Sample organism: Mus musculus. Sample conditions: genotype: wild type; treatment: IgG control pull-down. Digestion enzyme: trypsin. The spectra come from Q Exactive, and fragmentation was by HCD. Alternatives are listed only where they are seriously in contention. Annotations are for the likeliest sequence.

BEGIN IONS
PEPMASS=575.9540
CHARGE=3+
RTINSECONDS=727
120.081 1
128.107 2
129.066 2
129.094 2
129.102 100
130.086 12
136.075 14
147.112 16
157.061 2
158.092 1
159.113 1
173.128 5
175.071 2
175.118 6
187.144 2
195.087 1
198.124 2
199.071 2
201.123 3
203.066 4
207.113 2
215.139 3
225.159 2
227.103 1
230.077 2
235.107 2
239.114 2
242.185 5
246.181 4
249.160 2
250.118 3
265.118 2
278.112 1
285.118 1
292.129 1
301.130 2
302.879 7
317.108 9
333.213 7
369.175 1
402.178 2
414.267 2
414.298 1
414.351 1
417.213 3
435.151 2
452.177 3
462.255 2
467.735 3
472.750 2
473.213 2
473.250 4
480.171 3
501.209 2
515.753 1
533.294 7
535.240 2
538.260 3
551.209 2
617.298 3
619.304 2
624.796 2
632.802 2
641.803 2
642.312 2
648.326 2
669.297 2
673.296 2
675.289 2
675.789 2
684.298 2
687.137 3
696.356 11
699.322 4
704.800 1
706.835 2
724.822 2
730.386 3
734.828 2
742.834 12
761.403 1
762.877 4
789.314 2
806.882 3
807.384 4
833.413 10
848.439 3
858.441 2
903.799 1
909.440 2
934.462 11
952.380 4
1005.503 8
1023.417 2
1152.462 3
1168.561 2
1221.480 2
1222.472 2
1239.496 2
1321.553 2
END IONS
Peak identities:
- 129.102: y1-H2O+
- 130.086: y1-NH3+
- 136.075: immonium Y
- 147.112: y1+
- 225.159: b2-NH3+
- 242.185: b2+
- 246.181: y2+
- 317.108: int(SDN)
- 333.213: y3+
- 402.178: int(THY)
- 417.213: y7++
- 462.255: y4+
- 467.735: y8++
- 473.213: int(YATH)
- 480.171: int(SDNY)
- 501.209: int(HYAE)
- 515.753: b9++
- 533.294: y5+
- 538.260: y14+++
- 632.802: b11++
- 641.803: y11++
- 696.356: y6+
- 699.322: y12++
- 742.834: y13++
- 806.882: y14++
- 807.384: y14++ iso1
- 833.413: y7+
- 934.462: y8+
- 1005.503: y9+
- 1168.561: y10+
Likeliest peptide: LKSDNYATHYAESVK
Confidence: firm, 99%
Competing matches: none close
Modified residues: none
Molecular formula: C76H116N20O26
Monoisotopic mass: 1724.8370 Da
Precursor error: +1.9 ppm
Intensity explained: 63%
Bond coverage: 14 of 14
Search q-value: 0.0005
Neutral mass: 1724.840 Da